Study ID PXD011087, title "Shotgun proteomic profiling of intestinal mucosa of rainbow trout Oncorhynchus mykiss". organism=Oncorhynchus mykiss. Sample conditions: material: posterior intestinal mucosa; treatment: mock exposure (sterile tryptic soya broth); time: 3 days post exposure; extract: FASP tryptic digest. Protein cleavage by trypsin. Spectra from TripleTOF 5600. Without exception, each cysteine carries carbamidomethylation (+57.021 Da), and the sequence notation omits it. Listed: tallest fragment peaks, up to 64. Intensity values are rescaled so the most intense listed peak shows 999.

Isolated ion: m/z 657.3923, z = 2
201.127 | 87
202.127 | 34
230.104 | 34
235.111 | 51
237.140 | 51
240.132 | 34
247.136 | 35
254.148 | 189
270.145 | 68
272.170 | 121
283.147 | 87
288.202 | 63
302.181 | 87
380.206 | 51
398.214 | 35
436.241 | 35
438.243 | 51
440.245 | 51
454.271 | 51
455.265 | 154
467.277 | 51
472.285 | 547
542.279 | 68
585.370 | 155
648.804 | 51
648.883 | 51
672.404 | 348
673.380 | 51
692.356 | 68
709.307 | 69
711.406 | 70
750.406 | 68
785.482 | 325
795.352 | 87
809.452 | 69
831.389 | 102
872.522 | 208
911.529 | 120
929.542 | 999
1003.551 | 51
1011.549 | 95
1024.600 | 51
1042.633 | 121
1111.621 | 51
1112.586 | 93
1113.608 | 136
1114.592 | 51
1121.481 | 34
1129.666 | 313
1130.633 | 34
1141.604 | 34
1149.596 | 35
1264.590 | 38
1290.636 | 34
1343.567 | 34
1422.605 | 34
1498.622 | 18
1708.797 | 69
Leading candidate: ALSLGSLSIPLSR (confidence 0.99)
Mods: none
Molecular formula: C58H104N16O18
Theoretical neutral mass: 1312.7715 Da
Matched intensity: 60%
Cleavages seen: 8 of 12
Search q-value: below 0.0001
Neutral mass: 1312.770 Da
Peaks accounted for: y4 472.29, y5 585.37, y6 672.40, y7 785.48, y8 872.52, y9 929.54, y10 1042.63, y11 1129.67, y4-H2O 454.27, y4-NH3 455.27, y9-H2O 911.53, y10-H2O 1024.60, b3-H2O 254.15, b8-H2O 711.41, precursor-NH3^2 648.88